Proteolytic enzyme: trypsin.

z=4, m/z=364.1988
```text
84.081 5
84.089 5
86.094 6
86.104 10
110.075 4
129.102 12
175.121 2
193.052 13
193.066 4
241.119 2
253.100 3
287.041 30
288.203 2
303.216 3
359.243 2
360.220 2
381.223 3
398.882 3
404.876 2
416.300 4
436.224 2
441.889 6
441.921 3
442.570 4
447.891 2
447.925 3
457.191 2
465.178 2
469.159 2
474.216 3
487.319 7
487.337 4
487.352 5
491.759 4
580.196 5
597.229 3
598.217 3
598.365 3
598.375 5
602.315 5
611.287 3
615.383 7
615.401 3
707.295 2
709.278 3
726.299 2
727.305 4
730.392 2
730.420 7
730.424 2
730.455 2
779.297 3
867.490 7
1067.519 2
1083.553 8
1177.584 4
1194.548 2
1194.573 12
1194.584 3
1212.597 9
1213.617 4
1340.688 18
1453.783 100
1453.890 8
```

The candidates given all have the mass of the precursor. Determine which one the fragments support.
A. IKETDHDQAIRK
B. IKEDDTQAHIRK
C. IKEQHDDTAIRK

A, that is, IKETDHDQAIRK. Count of matched b and y ions: 11 for A, 6 for B and 7 for C.

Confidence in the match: firm, 99%
Labelled peaks: 84.081 (imm K-NH3); 86.094 (imm L/I); 129.102 (y1-H2O); 303.216 (y2); 404.876 (y10 3+); 416.300 (y3); 487.337 (y4); 491.759 (y8 2+); 598.365 (y5-NH3); 615.401 (y5); 730.420 (y6); 867.490 (y7); 1083.553 (y9); 1194.584 (y10-H2O); 1212.597 (y10); 1340.688 (y11); 1453.783 (precursor)